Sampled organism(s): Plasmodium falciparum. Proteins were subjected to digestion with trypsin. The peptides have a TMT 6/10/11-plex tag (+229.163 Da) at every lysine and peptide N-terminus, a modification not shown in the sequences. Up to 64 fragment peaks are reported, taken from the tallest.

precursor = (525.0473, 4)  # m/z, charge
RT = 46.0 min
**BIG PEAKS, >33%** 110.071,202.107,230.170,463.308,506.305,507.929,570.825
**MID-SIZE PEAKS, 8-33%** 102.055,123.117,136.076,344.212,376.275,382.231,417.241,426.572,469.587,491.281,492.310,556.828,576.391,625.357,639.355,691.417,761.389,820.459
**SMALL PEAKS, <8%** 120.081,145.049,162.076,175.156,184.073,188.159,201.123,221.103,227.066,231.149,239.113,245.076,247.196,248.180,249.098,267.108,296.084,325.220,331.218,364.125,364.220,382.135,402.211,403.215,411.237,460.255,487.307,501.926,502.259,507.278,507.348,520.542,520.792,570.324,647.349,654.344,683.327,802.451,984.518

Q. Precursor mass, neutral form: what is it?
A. 2096.160 Da, i.e. (m/z − 1.00728) × 4.

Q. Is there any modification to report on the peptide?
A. None to report.

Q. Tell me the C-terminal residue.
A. Lysine, written K.

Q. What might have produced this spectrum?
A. NFYKEHEDISK
Match confidence: 0.99
Next best: none close

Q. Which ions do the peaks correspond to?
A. imm. E = 102.055 | imm. H = 110.071 | imm. F = 120.081 | imm. Y = 136.076 | int IS = 201.123 | int ED-H2O = 227.066 | intact tag = 230.170 | int EH-CO = 239.113 | int ED = 245.076 | int EH-H2O = 249.098 | int EH = 267.108 | b(1) = 344.212 | int HED-H2O = 364.125 | y(1) = 376.275 | int HED = 382.135 | b(6) 3+ = 426.572 | y(2) = 463.308 | b(7) 3+ = 469.587 | int KE = 487.307 | b(2) = 491.281 | b(4) 2+ = 506.305 | b(8) 3+ = 507.929 | prec-H2O 4+ = 520.542 | prec-NH3 4+ = 520.792 | b(5) 2+ = 570.825 | y(3) = 576.391 | b(6) 2+ = 639.355 | b(3) = 654.344 | y(4) = 691.417 | b(8) 2+ = 761.389 | y(5)-H2O = 802.451 | y(5) = 820.459

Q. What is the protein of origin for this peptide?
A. RNA helicase (PF3D7_1445900, Q8IL13), residues 75 to 85.

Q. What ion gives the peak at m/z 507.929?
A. The ion b(8) 3+ accounts for m/z 507.929: the first 8 residues (NFYKEHED), charge 3+.

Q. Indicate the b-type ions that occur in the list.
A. b1, b2, b3, b4, b5, b6, b7 and b8.